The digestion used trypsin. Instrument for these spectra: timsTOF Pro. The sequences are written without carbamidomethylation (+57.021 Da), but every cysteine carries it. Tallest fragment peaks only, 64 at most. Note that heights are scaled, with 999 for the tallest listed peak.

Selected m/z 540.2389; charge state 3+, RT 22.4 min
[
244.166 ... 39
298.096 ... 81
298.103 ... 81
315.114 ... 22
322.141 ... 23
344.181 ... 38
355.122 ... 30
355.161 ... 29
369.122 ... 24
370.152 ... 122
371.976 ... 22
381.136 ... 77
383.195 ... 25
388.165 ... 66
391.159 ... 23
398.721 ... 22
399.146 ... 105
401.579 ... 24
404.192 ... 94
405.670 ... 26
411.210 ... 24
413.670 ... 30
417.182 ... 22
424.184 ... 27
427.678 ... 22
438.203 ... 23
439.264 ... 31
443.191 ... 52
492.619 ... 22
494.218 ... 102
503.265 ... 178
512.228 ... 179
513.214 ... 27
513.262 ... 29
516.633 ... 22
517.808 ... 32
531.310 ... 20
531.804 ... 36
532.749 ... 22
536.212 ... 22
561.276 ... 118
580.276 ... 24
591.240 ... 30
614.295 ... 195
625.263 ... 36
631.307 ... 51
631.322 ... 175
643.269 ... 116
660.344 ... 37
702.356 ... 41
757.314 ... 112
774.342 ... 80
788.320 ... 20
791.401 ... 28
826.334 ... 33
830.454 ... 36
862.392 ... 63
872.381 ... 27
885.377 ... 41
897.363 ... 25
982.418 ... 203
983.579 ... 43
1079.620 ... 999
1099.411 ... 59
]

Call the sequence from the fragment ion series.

A precursor at m/z 540.2389 with charge 3+ means a neutral mass of 1617.695 Da.

The y-ion series, read from the C-terminus, with a start of 19.018 (water plus a proton):
y2 244.166: +225.148 = a gap consistent with K + P
y3 404.192: +160.026 = C(+57.02)
y4 503.265: +99.073 = V
y5 631.322: +128.057 = Q
y6 702.356: +71.034 = A
y7 862.392: +160.036 = C(+57.02)
Gap between the last y ion and the whole peptide (MH+): 756.31 = an open gap

For the b series, read from the N-terminus and start from a proton (1.007):
b2 298.096: +297.089 = a gap consistent with C(+57.02) + H
b3 399.146: +101.050 = T
b4 512.228: +113.082 = L/I
b5 643.269: +131.041 = M
b6 757.314: +114.045 = N

That gives (297.089 Da)TLMNCAQVC(225.148 Da); these steps do not settle the rest. Each L may be isoleucine.

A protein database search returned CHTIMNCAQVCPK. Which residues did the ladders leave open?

297.089 = C(cam)H (calculated 297.090)
225.148 = PK (calculated 225.148)
Peptide mass: 1617.688 Da (calculated).

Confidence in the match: 99%
What each peak is: 244.17 is y2; 298.10 is b2; 322.14 is b5^2+; 370.15 is b6-18^2+; 381.14 is b3-18; 388.17 is int. QVC; 399.15 is b3; 404.19 is y3; 494.22 is b4-18; 503.27 is y4; 512.23 is b4; 614.30 is y5-17; 625.26 is b5-18; 631.32 is y5; 643.27 is b5; 702.36 is y6; 757.31 is b6; 862.39 is y7; 1099.41 is b9-17